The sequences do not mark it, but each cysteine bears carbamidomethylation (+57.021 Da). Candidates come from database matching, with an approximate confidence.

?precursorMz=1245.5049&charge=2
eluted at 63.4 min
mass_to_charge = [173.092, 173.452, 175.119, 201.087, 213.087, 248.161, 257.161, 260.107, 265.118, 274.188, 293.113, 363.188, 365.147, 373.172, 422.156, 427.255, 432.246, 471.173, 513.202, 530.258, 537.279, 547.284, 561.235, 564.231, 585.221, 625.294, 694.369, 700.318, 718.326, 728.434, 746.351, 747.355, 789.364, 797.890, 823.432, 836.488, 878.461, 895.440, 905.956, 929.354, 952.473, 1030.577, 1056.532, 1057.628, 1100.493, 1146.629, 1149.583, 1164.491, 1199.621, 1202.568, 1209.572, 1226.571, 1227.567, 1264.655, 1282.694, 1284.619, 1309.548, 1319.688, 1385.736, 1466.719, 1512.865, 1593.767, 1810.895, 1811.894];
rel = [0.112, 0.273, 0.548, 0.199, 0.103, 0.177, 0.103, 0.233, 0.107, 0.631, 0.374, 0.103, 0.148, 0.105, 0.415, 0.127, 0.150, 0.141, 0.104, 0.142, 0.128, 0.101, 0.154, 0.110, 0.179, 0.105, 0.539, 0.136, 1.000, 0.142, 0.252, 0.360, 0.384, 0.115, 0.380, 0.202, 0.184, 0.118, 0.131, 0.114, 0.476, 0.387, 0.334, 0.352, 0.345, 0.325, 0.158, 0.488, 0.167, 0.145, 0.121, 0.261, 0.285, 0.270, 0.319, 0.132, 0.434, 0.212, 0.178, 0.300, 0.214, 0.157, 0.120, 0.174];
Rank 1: AEMQTSTMSEETPM(+15.99)MAPEEDTK
Chance of being right: 0.45
Other possibilities: AEMQTSTMSEETPMM(+15.99)APEEDTK 0.40
Taxon: Fusobacterium nucleatum
Peak assignments (first sequence):
m/z 718.326: y6
m/z 1164.491: y10
m/z 789.364: y7
m/z 1100.493: y10-CH4SO
m/z 201.087: b2
m/z 248.161: y2
m/z 561.235: b5
m/z 700.318: y6-H2O
m/z 173.092: a2
m/z 363.188: y3

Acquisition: Sample origin: Fusobacterium nucleatum subsp. nucleatum ATCC 23726. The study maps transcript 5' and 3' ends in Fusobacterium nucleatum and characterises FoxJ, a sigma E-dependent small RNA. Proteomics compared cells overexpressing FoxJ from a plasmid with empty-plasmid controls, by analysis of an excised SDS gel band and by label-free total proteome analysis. Experimental condition: strain: ATCC 23726; material: cells; genome: NZ_CP028109.1. The digestion used trypsin. MS/MS on Orbitrap Fusion, fragmentation by HCD.